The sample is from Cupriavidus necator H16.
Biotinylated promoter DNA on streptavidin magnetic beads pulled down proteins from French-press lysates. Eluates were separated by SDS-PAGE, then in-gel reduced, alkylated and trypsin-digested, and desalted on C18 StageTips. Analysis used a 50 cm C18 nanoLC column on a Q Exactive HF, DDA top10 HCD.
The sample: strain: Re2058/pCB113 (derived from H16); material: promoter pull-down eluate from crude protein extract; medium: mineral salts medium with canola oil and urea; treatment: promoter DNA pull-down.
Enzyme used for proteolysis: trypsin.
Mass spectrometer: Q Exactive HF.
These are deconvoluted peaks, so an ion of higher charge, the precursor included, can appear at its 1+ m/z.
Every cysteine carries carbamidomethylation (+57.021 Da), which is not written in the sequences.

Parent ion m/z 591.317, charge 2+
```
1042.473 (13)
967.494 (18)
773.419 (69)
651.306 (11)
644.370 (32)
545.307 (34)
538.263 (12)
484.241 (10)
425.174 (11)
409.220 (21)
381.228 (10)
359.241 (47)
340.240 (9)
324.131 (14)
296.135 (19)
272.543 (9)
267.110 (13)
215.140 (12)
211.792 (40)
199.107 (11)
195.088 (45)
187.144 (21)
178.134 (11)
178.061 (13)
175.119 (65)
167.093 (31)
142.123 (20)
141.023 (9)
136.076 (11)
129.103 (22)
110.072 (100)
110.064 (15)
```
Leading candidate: LTGHEVADLAR
Estimated probability: 0.99
Share of listed intensity explained: 73% | Protein: 1-(5-phosphoribosyl)-5-[(5-phosphoribosylamino)methylideneamino] imidazole-4-carboxamide isomerase (hisA, Q0K692) | Organism: Cupriavidus necator | Neutral mass: 1180.619 Da
Assigned peaks: 110.072 is Imm-H, 167.093 is internal-GH-CO, 175.119 is y1, 187.144 is a2, 195.088 is internal-GH, 215.140 is b2, 267.110 is internal-HE, 296.135 is internal-TGH, 324.131 is internal-GHE, 359.241 is y3, 381.228 is a4, 409.220 is b4, 538.263 is b5, 545.307 is y5, 644.370 is y6, 773.419 is y7, 967.494 is y9